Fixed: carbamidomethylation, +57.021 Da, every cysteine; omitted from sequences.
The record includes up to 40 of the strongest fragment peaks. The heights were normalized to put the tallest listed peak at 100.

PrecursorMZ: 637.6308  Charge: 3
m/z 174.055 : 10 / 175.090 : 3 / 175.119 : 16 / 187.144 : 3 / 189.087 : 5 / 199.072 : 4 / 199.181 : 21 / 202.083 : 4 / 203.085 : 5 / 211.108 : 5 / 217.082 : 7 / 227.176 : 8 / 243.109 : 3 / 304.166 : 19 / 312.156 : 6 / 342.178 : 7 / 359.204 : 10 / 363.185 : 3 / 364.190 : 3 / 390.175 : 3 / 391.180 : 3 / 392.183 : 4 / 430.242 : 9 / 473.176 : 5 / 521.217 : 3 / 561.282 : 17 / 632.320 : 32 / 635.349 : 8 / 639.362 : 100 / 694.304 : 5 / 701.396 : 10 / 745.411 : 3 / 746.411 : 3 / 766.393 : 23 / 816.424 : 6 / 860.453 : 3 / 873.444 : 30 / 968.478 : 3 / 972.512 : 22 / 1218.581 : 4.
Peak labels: 175.119 y_1, 189.087 a_2, 199.072 b_2-H2O, 217.082 b_2, 312.156 b_3-H2O, 342.178 y_3-NH3, 359.204 y_3, 430.242 y_4, 561.282 y_5, 632.320 y_6, 694.304 b_6
Peptide matches:
* DTLSNYPTCNIAMAPSR, almost certain, 99%
Modified residues: only the fixed ones
Elemental formula: C79H127N23O28S2
Calculated mass: 1909.8662 Da
Precursor error: +2.3 ppm
Cleavages seen: 7 of 16
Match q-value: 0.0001
From protein: Transferrin (692564, O97158)
Location: 588-604
Observed mass: 1909.871 Da

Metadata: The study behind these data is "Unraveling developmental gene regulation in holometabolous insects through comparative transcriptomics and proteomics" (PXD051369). This sample is of Bombyx mori origin. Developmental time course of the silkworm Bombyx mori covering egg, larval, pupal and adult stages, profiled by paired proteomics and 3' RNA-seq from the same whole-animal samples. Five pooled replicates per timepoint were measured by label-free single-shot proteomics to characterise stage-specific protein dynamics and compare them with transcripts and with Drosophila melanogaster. Protein digestion was performed with trypsin. For these measurements the instrument was Orbitrap Exploris 480 and fragmentation was done by HCD.